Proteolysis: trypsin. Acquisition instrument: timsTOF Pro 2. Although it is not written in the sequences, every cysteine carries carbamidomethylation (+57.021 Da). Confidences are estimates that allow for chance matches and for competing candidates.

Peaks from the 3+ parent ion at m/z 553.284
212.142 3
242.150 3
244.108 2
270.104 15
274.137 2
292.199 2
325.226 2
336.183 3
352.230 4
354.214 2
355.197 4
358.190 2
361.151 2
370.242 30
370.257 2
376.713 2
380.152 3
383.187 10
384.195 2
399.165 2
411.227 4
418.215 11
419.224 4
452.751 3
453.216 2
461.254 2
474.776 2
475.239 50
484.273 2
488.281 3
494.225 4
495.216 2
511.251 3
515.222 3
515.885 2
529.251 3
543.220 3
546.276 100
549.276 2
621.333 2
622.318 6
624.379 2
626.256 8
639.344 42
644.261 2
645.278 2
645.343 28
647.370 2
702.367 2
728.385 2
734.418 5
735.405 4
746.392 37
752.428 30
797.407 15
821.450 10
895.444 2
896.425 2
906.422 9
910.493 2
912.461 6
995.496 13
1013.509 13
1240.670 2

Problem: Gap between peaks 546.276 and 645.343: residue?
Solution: The step is 99.067; valine (V) has residue mass 99.068 and matches it.

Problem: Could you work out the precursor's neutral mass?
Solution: Applying (m/z − 1.00728) × 3 yields 1656.830 Da.

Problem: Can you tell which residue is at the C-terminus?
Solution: The residue is arginine (R).

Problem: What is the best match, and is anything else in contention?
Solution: KLQPGDLCTVAGWGR, near certain, 99%

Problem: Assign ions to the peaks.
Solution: {"242.150": "int(LQ)", "244.108": "int(GW)", "352.230": "b3-H2O", "361.151": "int(CTV)", "370.242": "b3", "376.713": "b7 2+", "418.215": "y3", "475.239": "y4", "529.251": "y5-NH3", "543.220": "int(PGDLC)", "546.276": "y5", "621.333": "b6-H2O", "622.318": "b6-NH3", "639.344": "b6", "645.343": "y6", "728.385": "y7-H2O", "734.418": "b7-H2O", "735.405": "b7-NH3", "746.392": "y7", "752.428": "b7", "906.422": "y8", "912.461": "b8", "995.496": "b9-H2O", "1013.509": "b9"}

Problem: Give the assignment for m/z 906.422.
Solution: You are looking at y8 at m/z 906.422, which corresponds to the last 8 residues (CTVAGWGR), charge 1+.

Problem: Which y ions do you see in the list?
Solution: y3, y4, y5, y6, y7 and y8.

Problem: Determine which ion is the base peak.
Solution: That peak, m/z 546.276, is y5: the last 5 residues (AGWGR), charge 1+.

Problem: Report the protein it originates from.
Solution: Cathepsin G (Ctsg, P28293), residues 135 to 149.